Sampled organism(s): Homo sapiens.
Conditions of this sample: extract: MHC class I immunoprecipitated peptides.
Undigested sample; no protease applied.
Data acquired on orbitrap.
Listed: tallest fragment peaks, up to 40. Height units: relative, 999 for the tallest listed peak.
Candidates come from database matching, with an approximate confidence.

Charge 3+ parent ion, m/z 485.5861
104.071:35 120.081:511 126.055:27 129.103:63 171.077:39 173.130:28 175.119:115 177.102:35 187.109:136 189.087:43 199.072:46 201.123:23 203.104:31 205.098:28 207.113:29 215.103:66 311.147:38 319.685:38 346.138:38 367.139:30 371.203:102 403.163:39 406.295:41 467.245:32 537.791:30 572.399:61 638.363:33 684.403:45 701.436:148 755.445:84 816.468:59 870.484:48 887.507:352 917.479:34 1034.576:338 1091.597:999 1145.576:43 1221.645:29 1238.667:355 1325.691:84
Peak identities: 120.08: imm. F, 175.12: y1, 177.10: internal-FG-CO, 189.09: a2, 199.07: b2-H2O, 205.10: internal-FG, 346.14: b3-H2O, 403.16: b4-H2O, 537.79: y9-NH3++, 572.40: y4, 701.44: y5, 816.47: y6, 870.48: y7-NH3, 887.51: y7, 1034.58: y8, 1091.60: y9, 1221.65: y10-NH3, 1238.67: y10, 1325.69: y11
ID: ESFGFADEIRKR
Assignment confidence: 0.99
Molecular formula: C64H99N19O20
Theoretical neutral mass: 1453.7314 Da
Precursor mass error: +3.5 ppm
Matched intensity: 77%
Bonds covered: 9 of 11
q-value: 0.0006
Protein: Elongation factor-like GTPase 1 (EFL1, Q7Z2Z2)
Observed mass: 1453.736 Da
Order taken from the database: I9-K11